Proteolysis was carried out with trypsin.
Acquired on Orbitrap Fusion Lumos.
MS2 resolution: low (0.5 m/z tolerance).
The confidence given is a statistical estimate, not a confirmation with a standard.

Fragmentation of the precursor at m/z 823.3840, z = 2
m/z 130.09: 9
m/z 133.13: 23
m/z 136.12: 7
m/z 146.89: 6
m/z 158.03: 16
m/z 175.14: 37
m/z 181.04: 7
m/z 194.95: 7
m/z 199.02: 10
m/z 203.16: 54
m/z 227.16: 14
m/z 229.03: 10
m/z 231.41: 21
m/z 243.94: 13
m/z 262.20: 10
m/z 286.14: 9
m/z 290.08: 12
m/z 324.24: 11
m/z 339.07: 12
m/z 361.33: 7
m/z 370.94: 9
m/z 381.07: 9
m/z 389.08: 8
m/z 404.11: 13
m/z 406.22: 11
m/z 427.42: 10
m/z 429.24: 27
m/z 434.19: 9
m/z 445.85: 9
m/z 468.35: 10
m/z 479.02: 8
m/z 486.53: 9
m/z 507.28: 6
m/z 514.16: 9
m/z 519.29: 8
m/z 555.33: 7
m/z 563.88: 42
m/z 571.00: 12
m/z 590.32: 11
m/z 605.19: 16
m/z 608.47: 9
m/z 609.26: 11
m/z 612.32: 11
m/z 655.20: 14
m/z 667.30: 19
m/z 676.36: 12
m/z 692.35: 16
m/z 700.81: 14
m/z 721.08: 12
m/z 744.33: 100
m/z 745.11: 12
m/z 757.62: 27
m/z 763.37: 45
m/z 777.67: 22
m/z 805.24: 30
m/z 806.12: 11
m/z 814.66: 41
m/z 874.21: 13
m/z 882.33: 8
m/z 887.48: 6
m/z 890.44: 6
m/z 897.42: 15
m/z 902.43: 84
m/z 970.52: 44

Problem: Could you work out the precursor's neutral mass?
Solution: Take the m/z, subtract 1.00728, multiply what remains by 2, and you get 1644.753 Da.

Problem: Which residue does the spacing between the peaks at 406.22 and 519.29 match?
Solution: Difference 113.07, in line with leucine or isoleucine (L/I) (residue mass 113.08).

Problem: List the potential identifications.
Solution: MVC[Carbamidomethyl]ERPEPQLC[Carbamidomethyl]AR
Reliability: 99%
Runners-up: n/a

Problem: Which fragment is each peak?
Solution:
y1	175.14
y3	406.22
y4	519.29
y6	744.33
y8	970.52
y9²⁺	563.88
b5	676.36
b7	902.43
a2	203.16
precursor-H2O²⁺	814.66